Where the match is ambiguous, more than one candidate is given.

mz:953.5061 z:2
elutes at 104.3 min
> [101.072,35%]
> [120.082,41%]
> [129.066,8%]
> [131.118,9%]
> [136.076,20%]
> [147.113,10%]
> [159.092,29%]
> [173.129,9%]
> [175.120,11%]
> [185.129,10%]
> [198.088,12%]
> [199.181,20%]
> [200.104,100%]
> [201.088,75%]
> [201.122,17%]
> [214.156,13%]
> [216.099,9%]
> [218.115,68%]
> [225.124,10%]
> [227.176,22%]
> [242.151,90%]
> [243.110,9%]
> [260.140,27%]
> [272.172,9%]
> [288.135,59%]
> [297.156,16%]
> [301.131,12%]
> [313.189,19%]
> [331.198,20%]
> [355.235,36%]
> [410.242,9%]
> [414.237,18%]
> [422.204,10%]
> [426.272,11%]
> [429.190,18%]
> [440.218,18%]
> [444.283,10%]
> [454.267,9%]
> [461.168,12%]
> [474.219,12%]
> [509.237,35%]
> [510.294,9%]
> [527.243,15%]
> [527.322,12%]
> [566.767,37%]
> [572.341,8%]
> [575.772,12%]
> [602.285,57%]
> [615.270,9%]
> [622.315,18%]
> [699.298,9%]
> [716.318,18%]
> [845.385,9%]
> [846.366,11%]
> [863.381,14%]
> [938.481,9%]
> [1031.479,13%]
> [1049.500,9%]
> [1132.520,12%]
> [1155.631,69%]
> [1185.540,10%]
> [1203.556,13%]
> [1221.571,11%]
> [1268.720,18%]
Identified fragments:
- y2-18, 200.104
- y2-17, 201.088
- y2, 218.115
- b2, 288.135
- imm F, 120.082
- internal LQL, 355.235
- imm Q, 101.072
- imm W, 159.092
- a2, 260.140
- y3, 331.198
- y3-18, 313.189
- internal TALQ, 414.237
- b5, 716.318
- internal WNQ, 429.190
- b6, 863.381
- b10-18, 1203.556
- b8-18, 1031.479
- b9-18, 1132.520
- b3, 474.219
- b6-17, 846.366
- y4-18, 426.272
- b10, 1221.571
- y4, 444.283
- internal WWNQ, 615.270
- y5, 572.341
Putative IDs:
- TWWNQFSVTALQLLQA, 99%
Modifications: none | Molecular formula: C90H132N22O24 | Calculated mass: 1904.9785 Da | Precursor mass error: +10.0 ppm | Matched intensity: 50% | Source protein: Synaptic vesicle membrane protein VAT-1 homolog (VAT1, Q99536) | Precursor neutral mass: 1904.998 Da | Specificity: one end was not made by the enzyme

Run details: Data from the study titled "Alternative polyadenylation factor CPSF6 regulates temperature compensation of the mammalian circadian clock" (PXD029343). Sample: Homo sapiens. Experimental condition: strain: U-2 OS; material: cells. The proteins had been digested by trypsin. Spectra were recorded on Q Exactive HF using HCD fragmentation.